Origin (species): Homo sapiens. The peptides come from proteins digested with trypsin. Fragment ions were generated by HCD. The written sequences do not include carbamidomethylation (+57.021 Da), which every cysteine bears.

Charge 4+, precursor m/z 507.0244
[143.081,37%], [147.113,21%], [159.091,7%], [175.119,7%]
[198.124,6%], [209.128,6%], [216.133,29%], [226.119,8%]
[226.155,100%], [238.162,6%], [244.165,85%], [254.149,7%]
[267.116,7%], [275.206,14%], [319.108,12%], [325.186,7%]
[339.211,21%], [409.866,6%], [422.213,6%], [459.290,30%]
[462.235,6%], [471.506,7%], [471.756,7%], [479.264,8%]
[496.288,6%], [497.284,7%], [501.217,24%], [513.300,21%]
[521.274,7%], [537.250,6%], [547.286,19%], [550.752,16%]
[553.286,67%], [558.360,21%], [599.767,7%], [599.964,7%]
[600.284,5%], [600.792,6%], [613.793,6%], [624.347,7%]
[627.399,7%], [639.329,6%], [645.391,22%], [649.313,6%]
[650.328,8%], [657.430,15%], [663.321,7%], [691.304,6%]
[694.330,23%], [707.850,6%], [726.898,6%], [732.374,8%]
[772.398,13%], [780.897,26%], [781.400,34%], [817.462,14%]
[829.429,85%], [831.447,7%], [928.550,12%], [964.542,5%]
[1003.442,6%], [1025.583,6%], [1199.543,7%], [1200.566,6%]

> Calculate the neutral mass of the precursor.
2024.068 Da, from (m/z − 1.00728) × 4.

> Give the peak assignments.
147.113 [y1], 244.165 [y2], 459.290 [y4], 558.360 [y5], 657.430 [y6], 817.462 [y7], 964.542 [y8], 732.374 [y12(2+)], 780.897 [y13(2+)], 829.429 [y14(2+)], 553.286 [y14(3+)], 471.506 [y16(4+)], 143.081 [b2], 226.155 [y2-H2O], 650.328 [y11-NH3(2+)], 772.398 [y13-NH3(2+)], 198.124 [internal SK-H2O], 216.133 [internal SK], 694.330 [internal PPFQSH], 471.756 [y16(4+) isotope], 781.400 [y13(2+) isotope]

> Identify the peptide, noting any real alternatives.
AAPKPPFQSHFCVVSKPK
ID confidence: 0.99